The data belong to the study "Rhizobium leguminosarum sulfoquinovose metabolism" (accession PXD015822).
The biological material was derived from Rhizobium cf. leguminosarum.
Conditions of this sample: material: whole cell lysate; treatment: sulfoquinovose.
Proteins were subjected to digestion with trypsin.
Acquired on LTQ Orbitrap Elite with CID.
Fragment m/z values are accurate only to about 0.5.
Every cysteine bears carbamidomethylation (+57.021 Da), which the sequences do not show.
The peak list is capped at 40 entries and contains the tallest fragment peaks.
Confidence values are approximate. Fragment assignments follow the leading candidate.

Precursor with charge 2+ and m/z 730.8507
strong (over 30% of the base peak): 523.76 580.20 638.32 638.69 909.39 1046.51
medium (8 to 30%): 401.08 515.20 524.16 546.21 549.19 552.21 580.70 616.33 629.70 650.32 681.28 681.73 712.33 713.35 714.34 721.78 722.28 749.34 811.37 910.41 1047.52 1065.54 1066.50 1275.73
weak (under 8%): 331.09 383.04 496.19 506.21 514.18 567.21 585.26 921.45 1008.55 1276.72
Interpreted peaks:
m/z 549.19: y4
m/z 650.32: y5 +T
m/z 749.34: y6 +V
m/z 909.39: y7 +C
m/z 1046.51: y8 +H
m/z 523.76: y8(2+)
m/z 580.20: y9(2+) +I
m/z 681.28: y11(2+) +SD
m/z 552.21: b5
m/z 712.33: b6 +C
m/z 811.37: b7 +V
m/z 721.78: prec-H2O(2+)
m/z 910.41: y7+i
m/z 1047.52: y8+i
Peptide: VSDIHCVTTWSR
Assignment confidence: confident
PTMs: only the fixed ones | Formula: C62H97N19O20S | Precursor error: -0.7 ppm | Matched intensity: 42% | Bonds covered: 7 of 11 | Order not fixed by the main ion series: S2-D3, T9-R12